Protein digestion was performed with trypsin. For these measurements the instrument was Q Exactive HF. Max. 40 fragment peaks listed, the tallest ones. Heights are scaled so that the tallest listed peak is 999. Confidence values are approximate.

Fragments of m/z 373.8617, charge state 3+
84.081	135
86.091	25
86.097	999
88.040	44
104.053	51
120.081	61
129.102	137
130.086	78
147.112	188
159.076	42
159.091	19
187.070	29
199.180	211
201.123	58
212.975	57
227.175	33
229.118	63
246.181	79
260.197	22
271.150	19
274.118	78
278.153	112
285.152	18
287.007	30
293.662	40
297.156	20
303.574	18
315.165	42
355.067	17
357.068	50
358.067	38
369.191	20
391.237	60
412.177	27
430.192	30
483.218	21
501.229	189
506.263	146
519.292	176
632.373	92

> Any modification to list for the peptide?
No modification to report.

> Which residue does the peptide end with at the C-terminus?
The residue is lysine (K).

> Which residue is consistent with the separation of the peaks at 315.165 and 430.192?
Spacing 115.027 -> aspartate (D), residue mass 115.027.

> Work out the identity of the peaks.
| m/z | ion |
|---|---|
| 147.112 | y1 +K |
| 278.153 | y2 +M |
| 391.237 | y3 +L |
| 506.263 | y4 +D |
| 187.070 | b2 +DA |
| 315.165 | b3 +K |
| 430.192 | b4 +D |
| 501.229 | b5 +A |
| 129.102 | y1-H2O |
| 130.086 | y1-NH3 |
| 297.156 | b3-H2O |
| 412.177 | b4-H2O |
| 483.218 | b5-H2O |
| 88.040 | a1 |
| 159.076 | a2 |
| 201.123 | int ID-CO |
| 229.118 | int ID |
| 84.081 | imm K-NH3 |
| 86.097 | imm L/I |
| 104.053 | imm M |

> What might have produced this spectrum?
DAKDAIDLMK
Posterior probability: 99%

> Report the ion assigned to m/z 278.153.
That peak, m/z 278.153, is y2: the last 2 residues (MK), charge 1+.

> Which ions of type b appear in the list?
b2, b3, b4 and b5.